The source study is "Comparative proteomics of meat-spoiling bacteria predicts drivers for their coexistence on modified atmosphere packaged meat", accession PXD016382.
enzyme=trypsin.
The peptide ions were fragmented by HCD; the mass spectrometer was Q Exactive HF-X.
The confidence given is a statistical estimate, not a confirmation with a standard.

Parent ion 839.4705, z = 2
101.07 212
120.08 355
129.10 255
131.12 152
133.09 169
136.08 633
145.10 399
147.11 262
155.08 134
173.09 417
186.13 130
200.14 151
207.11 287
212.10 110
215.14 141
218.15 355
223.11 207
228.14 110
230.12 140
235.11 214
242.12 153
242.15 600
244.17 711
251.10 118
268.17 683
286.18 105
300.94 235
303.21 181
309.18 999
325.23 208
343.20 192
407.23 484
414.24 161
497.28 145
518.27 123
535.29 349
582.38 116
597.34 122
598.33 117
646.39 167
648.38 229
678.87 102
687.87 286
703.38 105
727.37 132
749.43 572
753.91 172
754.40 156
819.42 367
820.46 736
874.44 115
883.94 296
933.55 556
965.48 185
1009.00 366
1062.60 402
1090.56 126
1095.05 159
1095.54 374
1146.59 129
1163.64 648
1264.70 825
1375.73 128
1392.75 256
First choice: ATIQTTELATIQYPK
Confidence: 99%
Formula: C75H124N18O25
Monoisotopic mass: 1676.8985 Da
Explained intensity: 61%
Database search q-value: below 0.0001
Matched peaks: 101.07 immonium Q | 129.10 y(1)-H2O | 136.08 immonium Y | 145.10 a(2) | 147.11 y(1) | 155.08 b(2)-H2O | 173.09 b(2) | 212.10 QT-H2O internal | 215.14 TI internal | 230.12 QT internal | 242.15 IQ internal | 244.17 y(2) | 268.17 b(3)-H2O | 286.18 b(3) | 343.20 TIQ internal | 407.23 y(3) | 414.24 b(4) | 497.28 b(5)-H2O | 518.27 y(4)-NH3 | 535.29 y(4) | 598.33 b(6)-H2O | 648.38 y(5) | 687.87 y(12)-H2O²⁺ | 727.37 b(7)-H2O | 749.43 y(6) | 820.46 y(7) | 933.55 y(8) | 1062.60 y(9) | 1163.64 y(10) | 1264.70 y(11) | 1375.73 y(12)-NH3 | 1392.75 y(12)